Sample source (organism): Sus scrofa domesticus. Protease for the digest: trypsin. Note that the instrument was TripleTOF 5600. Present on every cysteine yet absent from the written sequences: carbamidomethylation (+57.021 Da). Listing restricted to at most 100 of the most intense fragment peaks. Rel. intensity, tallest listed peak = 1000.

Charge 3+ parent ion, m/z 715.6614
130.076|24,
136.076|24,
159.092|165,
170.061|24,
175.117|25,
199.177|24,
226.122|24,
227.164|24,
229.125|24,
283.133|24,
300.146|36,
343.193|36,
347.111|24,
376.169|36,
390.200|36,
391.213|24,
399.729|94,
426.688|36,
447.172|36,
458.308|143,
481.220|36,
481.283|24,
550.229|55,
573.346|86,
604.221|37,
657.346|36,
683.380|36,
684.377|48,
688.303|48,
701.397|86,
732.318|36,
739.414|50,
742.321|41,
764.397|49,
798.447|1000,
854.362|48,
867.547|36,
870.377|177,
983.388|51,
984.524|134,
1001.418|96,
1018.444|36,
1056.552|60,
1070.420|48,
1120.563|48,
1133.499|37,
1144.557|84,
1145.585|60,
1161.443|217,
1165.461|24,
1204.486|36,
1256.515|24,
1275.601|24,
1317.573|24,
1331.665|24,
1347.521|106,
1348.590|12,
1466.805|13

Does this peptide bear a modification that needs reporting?
Yes: cyclisation to pyroglutamate on the N-terminus.

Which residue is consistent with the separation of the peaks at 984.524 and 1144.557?
The residue mass of cysteine (C) with carbamidomethylation is 160.031, which matches the gap of 160.033.

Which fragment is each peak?
175.117 is y1 | 458.308 is y4 | 573.346 is y5 | 701.397 is y6 | 798.447 is y7 | 399.729 is y7++ | 984.524 is y8 | 1144.557 is y9 | 1275.601 is y10 | 742.321 is b7 | 870.377 is b8 | 1001.418 is b9 | 1161.443 is b10 | 1347.521 is b11 | 683.380 is y6-H2O | 684.377 is y6-NH3 | 391.213 is y7-NH3++ | 426.688 is b8-H2O++ | 604.221 is internal PSQMC | 159.092 is imm W

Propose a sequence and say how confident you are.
{"[-17.0265]-QASCKPSQMCWPQDGLIR": "near certain, 99%"}

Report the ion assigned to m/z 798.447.
The ion at m/z 798.447 is y7, corresponding to the last 7 residues (PQDGLIR), charge 1+.

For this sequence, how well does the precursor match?
From the calculated m/z, 715.6607, an error of +1.0 ppm follows.